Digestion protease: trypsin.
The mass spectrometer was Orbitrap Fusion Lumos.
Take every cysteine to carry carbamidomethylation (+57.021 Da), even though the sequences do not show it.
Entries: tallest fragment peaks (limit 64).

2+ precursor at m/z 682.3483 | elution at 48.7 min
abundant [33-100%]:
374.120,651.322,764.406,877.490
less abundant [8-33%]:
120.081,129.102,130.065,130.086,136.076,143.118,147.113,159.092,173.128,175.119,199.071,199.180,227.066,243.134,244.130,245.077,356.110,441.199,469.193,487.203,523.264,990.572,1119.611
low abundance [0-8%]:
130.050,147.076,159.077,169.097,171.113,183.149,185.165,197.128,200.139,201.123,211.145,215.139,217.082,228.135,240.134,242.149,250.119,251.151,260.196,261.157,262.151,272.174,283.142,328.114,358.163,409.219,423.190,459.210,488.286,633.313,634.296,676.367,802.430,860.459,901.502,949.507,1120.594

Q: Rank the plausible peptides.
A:
#1 EDEILLQNFSR (0.99)

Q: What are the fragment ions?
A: 175.12 (y1), 262.15 (y2), 409.22 (y3), 523.26 (y4), 651.32 (y5), 764.41 (y6), 877.49 (y7), 990.57 (y8), 1119.61 (y9), 245.08 (b2), 374.12 (b3), 487.20 (b4), 633.31 (y5-H2O), 634.30 (y5-NH3), 860.46 (y7-NH3), 227.07 (b2-H2O), 356.11 (b3-H2O), 469.19 (b4-H2O), 217.08 (a2), 459.21 (a4), 215.14 (internal EI-CO), 242.15 (internal LQ), 243.13 (internal EI), 358.16 (internal DEI), 120.08 (imm. F)

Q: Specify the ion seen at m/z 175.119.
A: It is y1 at m/z 175.119: the last residue (R), charge 1+.

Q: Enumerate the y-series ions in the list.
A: y1, y2, y3, y4, y5, y6, y7, y8 and y9.

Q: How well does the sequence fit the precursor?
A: theoretical_mz=682.3462; error=+3.0 ppm.

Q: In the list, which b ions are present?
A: b2, b3 and b4.